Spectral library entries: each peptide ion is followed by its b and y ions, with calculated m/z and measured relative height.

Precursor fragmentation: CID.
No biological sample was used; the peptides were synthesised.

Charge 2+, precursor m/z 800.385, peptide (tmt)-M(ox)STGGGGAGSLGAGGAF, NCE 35
351.166,152 <y(4)>; 377.206,65 <b(1)>; 422.203,43 <y(5)>; 464.238,43 <b(2)>; 479.225,391 <y(6)>; 565.285,152 <b(3)>; 592.309,217 <y(7)>; 622.307,87 <b(4)>;
679.328,174 <b(5)>; 736.350,348 <b(6)>; 793.371,22 <b(7)>; 864.408,587 <b(8)>; 921.430,239 <b(9)>; 978.464,43 <y(13)>; 1008.462,239 <b(10)>; 1035.485,109 <y(14)>;
1121.546,1000 <b(11)>; 1136.533,22 <y(15)>; 1178.567,130 <b(12)>; 1223.565,22 <y(16)>; 1249.604,456 <b(13)>; 1306.626,87 <b(14)>; 1363.647,22 <b(15)>

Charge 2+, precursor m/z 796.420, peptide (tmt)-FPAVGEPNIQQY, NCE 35
310.140,70 <y(2)>; 377.239,150 <b(1)>; 438.198,120 <y(3)>; 545.328,150 <b(3)>; 551.282,20 <y(4)>; 644.397,340 <b(4)>; 701.418,40 <b(5)>; 762.378,720 <y(6)>;
830.461,1000 <b(6)>; 891.421,20 <y(7)>; 948.442,270 <y(8)>; 1041.557,60 <b(8)>; 1047.510,130 <y(9)>; 1154.641,590 <b(9)>; 1215.600,210 <y(11)>; 1282.699,300 <b(10)>

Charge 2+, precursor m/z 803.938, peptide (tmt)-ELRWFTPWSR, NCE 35
359.213,100 <b(1)>; 472.297,50 <b(2)>; 481.276,10 <b(5)(2+)>; 490.243,30 <y(7)(2+)>; 531.800,20 <b(6)(2+)>; 545.283,120 <y(4)>; 568.293,50 <y(8)(2+)>; 580.327,20 <b(7)(2+)>;
624.835,1000 <y(9)(2+)>; 628.398,130 <b(3)>; 646.331,90 <y(5)>; 673.366,150 <b(8)(2+)>; 716.882,150 <b(9)(2+)>; 793.399,50 <y(6)>; 814.477,20 <b(4)>; 961.546,80 <b(5)>;
979.478,260 <y(7)>; 1062.593,70 <b(6)>; 1135.580,20 <y(8)>; 1248.664,50 <y(9)>; 1345.725,30 <b(8)>; 1432.757,90 <b(9)>

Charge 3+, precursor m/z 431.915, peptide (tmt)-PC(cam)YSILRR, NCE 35
166.114,10 <y(2)(2+)>; 175.119,520 <y(1)>; 222.656,60 <y(3)(2+)>; 279.198,80 <y(4)(2+)>; 322.714,100 <y(5)(2+)>; 327.223,30 <b(1)>; 331.220,100 <y(2)>; 404.245,160 <y(6)(2+)>;
444.304,200 <y(3)>; 484.261,50 <y(7)(2+)>; 487.254,490 <b(2)>; 557.388,100 <y(4)>; 560.313,1000 <b(7)(2+)>; 644.420,90 <y(5)>; 650.317,180 <b(3)>; 737.349,210 <b(4)>;
850.433,80 <b(5)>; 963.517,30 <b(6)>

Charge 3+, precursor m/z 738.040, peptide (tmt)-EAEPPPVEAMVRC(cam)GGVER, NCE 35
230.629,50 <y(4)(2+)>; 359.213,90 <b(1)>; 430.250,110 <b(2)>; 460.251,20 <y(4)>; 466.740,10 <y(8)(2+)>; 517.273,30 <y(5)>; 532.260,30 <y(9)(2+)>; 559.292,460 <b(3)>;
567.779,260 <y(10)(2+)>; 632.300,20 <y(11)(2+)>; 656.345,140 <b(4)>; 677.304,70 <y(6)>; 681.834,40 <y(12)(2+)>; 730.361,20 <y(13)(2+)>; 753.398,20 <b(5)>; 768.408,60 <b(12)(2+)>;
778.887,80 <y(14)(2+)>; 827.414,1000 <y(15)(2+)>; 833.405,10 <y(7)>; 848.423,20 <b(13)(2+)>; 876.934,60 <b(14)(2+)>; 891.935,40 <y(16)(2+)>; 905.445,60 <b(15)(2+)>; 927.453,220 <y(17)(2+)>;
932.473,30 <y(8)>; 949.519,30 <b(7)>; 954.979,40 <b(16)(2+)>; 1019.500,380 <b(17)(2+)>; 1078.562,60 <b(8)>; 1134.551,10 <y(10)>; 1149.599,10 <b(9)>

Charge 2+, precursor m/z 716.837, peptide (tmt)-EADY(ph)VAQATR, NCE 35
276.167,80 <y(2)>; 347.204,220 <y(3)>; 359.213,330 <b(1)>; 430.250,140 <b(2)>; 444.702,30 <y(7)(2+)>; 475.262,120 <y(4)>; 537.734,10 <y(9)(2+)>; 545.277,1000 <b(3)>;
546.299,290 <y(5)>; 645.368,140 <y(6)>; 788.307,200 <b(4)>; 887.375,310 <b(5)>; 888.398,880 <y(7)>; 958.412,260 <b(6)>; 1003.424,230 <y(8)>; 1074.462,420 <y(9)>;
1086.471,410 <b(7)>; 1157.508,150 <b(8)>; 1258.555,70 <b(9)>

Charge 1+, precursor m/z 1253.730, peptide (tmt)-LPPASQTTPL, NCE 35
608.397,30 <b(4)>; 695.429,30 <b(5)>; 814.430,10 <y(8)>; 823.488,70 <b(6)>; 911.483,1000 <y(9)>; 924.535,120 <b(7)>; 1025.583,470 <b(8)>

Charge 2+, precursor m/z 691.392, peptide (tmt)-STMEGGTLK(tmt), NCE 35
317.202,170 <b(1)>; 324.218,10 <y(4)(2+)>; 376.276,780 <y(1)>; 417.250,20 <y(6)(2+)>; 418.250,240 <b(2)>; 489.360,330 <y(2)>; 549.290,310 <b(3)>; 590.407,160 <y(3)>;
647.429,390 <y(4)>; 678.333,1000 <b(4)>; 704.450,900 <y(5)>; 735.354,160 <b(5)>; 792.376,210 <b(6)>; 833.493,540 <y(6)>; 893.424,340 <b(7)>; 964.534,310 <y(7)>;
1006.508,410 <b(8)>; 1065.581,460 <y(8)>